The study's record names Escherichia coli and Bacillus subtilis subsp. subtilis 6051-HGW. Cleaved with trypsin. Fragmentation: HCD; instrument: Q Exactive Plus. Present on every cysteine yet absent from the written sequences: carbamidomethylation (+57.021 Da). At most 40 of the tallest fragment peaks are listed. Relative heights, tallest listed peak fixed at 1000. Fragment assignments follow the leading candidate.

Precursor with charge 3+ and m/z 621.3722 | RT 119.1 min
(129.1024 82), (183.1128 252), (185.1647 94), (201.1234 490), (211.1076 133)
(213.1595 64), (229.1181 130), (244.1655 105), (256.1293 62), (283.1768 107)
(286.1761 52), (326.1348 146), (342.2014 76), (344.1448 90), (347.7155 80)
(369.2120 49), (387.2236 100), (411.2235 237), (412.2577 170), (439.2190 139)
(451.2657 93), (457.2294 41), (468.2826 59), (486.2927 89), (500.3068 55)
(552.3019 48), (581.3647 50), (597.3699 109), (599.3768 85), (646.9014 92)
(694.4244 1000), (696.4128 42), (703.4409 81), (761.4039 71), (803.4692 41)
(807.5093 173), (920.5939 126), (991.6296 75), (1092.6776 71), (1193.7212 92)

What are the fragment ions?
mz,ion
129.1024,y1-H2O
185.1647,int IV-CO
201.1234,a2
211.1076,b2-H2O
213.1595,int IV
229.1181,b2
244.1655,y2
283.1768,int PGK
286.1761,int TAL
326.1348,b3-H2O
342.2014,int DII
344.1448,b3
347.7155,y7++
387.2236,int TTAL
412.2577,y4
439.2190,b4-H2O
451.2657,int PGKPA
457.2294,b4
552.3019,b5-H2O
597.3699,y6
646.9014,y13++
694.4244,y7
703.4409,y14++
807.5093,y8
920.5939,y9
991.6296,y10
1092.6776,y11
1193.7212,y12

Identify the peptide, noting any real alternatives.
EVDIIVTTALIPGKPAPK (99%)

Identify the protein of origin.
NAD(P) transhydrogenase subunit alpha (pntA, P07001, Escherichia coli), residues 248 to 265.

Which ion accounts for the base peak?
It is y7 at m/z 694.4244: the last 7 residues (PGKPAPK), charge 1+.